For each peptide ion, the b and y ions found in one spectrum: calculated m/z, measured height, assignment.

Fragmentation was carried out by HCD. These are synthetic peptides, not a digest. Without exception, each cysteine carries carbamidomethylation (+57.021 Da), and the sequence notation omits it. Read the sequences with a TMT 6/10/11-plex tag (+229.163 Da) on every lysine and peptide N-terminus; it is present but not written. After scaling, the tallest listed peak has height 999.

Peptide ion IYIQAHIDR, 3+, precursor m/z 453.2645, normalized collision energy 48
peak 175.119 I=490 = y1 / peak 270.648 I=60 = y4^2+ /
peak 290.146 I=100 = y2 / peak 343.254 I=999 = b1 /
peak 403.230 I=210 = y3 / peak 506.318 I=649 = b2 /
peak 540.289 I=70 = y4 / peak 611.326 I=50 = y5 /
peak 619.402 I=100 = b3 / peak 739.385 I=20 = y6 /
peak 747.460 I=30 = b4

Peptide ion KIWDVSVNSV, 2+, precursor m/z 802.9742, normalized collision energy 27
peak 205.118 I=70 = y2 / peak 319.161 I=130 = y3 /
peak 418.230 I=20 = y4 / peak 505.262 I=40 = y5 /
peak 550.847 I=280 = b5^2+ / peak 587.428 I=60 = b1 /
peak 594.363 I=410 = b6^2+ / peak 604.330 I=30 = y6 /
peak 643.897 I=739 = b7^2+ / peak 700.512 I=40 = b2 /
peak 700.919 I=999 = b8^2+ / peak 744.435 I=809 = b9^2+ /
peak 886.591 I=30 = b3 / peak 905.436 I=10 = y8 /
peak 1001.618 I=60 = b4 / peak 1100.687 I=70 = b5 /
peak 1187.719 I=50 = b6 / peak 1286.787 I=70 = b7

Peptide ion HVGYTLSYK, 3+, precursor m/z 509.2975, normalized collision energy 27
peak 262.163 I=50 = b3^2+ / peak 270.173 I=60 = y2^2+ /
peak 313.689 I=50 = y3^2+ / peak 343.695 I=170 = b4^2+ /
peak 367.229 I=70 = b1 / peak 370.231 I=30 = y4^2+ /
peak 376.276 I=460 = y1 / peak 394.219 I=539 = b5^2+ /
peak 450.761 I=130 = b6^2+ / peak 466.298 I=70 = b2 /
peak 494.277 I=160 = b7^2+ / peak 523.319 I=140 = b3 /
peak 539.339 I=549 = y2 / peak 626.371 I=999 = y3 /
peak 686.382 I=160 = b4 / peak 739.455 I=190 = y4 /
peak 787.430 I=170 = b5 / peak 840.503 I=50 = y5 /
peak 900.514 I=40 = b6 / peak 987.546 I=10 = b7

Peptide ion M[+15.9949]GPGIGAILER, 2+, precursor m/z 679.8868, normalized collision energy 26
peak 175.119 I=999 = y1 / peak 304.162 I=70 = y2 /
peak 377.206 I=589 = b1 / peak 417.246 I=110 = y3 /
peak 434.227 I=220 = b2 / peak 601.367 I=40 = y5 /
peak 658.388 I=360 = y6 / peak 701.385 I=220 = b5 /
peak 758.407 I=50 = b6 / peak 828.494 I=50 = y8 /
peak 829.444 I=250 = b7 / peak 925.547 I=310 = y9 /
peak 942.528 I=420 = b8 / peak 982.568 I=709 = y10 /
peak 1055.612 I=160 = b9 / peak 1184.655 I=509 = b10

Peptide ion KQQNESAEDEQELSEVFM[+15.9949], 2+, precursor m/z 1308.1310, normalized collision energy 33
peak 166.053 I=200 = y1 / peak 313.122 I=470 = y2 /
peak 412.190 I=70 = y3 / peak 587.428 I=120 = b1 /
peak 628.265 I=30 = y5 / peak 715.487 I=50 = b2 /
peak 744.888 I=500 = b9^2+ / peak 809.410 I=210 = b10^2+ /
peak 843.545 I=60 = b3 / peak 873.439 I=370 = b11^2+ /
peak 937.960 I=999 = b12^2+ / peak 957.588 I=70 = b4 /
peak 994.502 I=559 = b13^2+ / peak 1038.018 I=270 = b14^2+ /
peak 1086.631 I=90 = b5 / peak 1102.540 I=619 = b15^2+ /
peak 1152.074 I=320 = b16^2+ / peak 1173.663 I=60 = b6 /
peak 1225.608 I=70 = b17^2+ / peak 1244.700 I=180 = b7 /
peak 1373.743 I=60 = b8 / peak 1488.769 I=90 = b9 /
peak 1617.812 I=40 = b10 / peak 1745.871 I=20 = b11

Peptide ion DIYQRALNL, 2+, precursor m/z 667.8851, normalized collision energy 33
peak 132.102 I=70 = y1 / peak 246.145 I=340 = y2 /
peak 345.197 I=909 = b1 / peak 439.248 I=90 = y7^2+ /
peak 453.256 I=490 = b5^2+ / peak 458.281 I=470 = b2 /
peak 488.774 I=250 = b6^2+ / peak 545.316 I=370 = b7^2+ /
peak 586.367 I=100 = y5 / peak 602.338 I=999 = b8^2+ /
peak 621.345 I=519 = b3 / peak 714.426 I=110 = y6 /
peak 749.403 I=260 = b4 / peak 877.489 I=370 = y7 /
peak 990.573 I=589 = y8

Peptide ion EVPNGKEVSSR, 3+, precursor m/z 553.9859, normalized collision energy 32
peak 175.119 I=370 = y1 / peak 262.151 I=40 = y2 /
peak 359.213 I=310 = b1 / peak 448.251 I=280 = y4 /
peak 458.281 I=490 = b2 / peak 496.290 I=120 = y7^2+ /
peak 542.332 I=190 = b6^2+ / peak 553.312 I=999 = y8^2+ /
peak 601.838 I=859 = y9^2+ / peak 606.853 I=729 = b7^2+ /
peak 651.372 I=490 = y10^2+ / peak 656.387 I=410 = b8^2+ /
peak 669.377 I=70 = b4 / peak 699.903 I=310 = b9^2+ /
peak 743.419 I=629 = b10^2+ / peak 1202.669 I=70 = y9

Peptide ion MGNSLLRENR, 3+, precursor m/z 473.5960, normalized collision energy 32
peak 175.119 I=579 = y1 / peak 287.656 I=80 = y4^2+ /
peak 289.162 I=50 = y2 / peak 344.198 I=160 = y5^2+ /
peak 361.211 I=80 = b1 / peak 400.741 I=30 = y6^2+ /
peak 418.232 I=80 = b2 / peak 444.257 I=70 = y7^2+ /
peak 529.789 I=220 = y9^2+ / peak 532.275 I=410 = b3 /
peak 574.306 I=160 = y4 / peak 619.307 I=999 = b4 /
peak 622.835 I=290 = b9^2+ / peak 687.390 I=130 = y5 /
peak 732.391 I=490 = b5 / peak 800.474 I=20 = y6 /
peak 845.475 I=110 = b6

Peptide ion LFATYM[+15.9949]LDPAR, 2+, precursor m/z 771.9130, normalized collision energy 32
peak 175.119 I=140 = y1 / peak 343.209 I=999 = y3 /
peak 343.254 I=140 = b1 / peak 441.213 I=20 = y7^2+ /
peak 490.323 I=120 = b2 / peak 561.360 I=80 = b3 /
peak 662.407 I=80 = b4 / peak 825.471 I=70 = b5 /
peak 972.506 I=20 = b6 / peak 1053.503 I=20 = y9 /
peak 1085.590 I=10 = b7 / peak 1200.617 I=130 = b8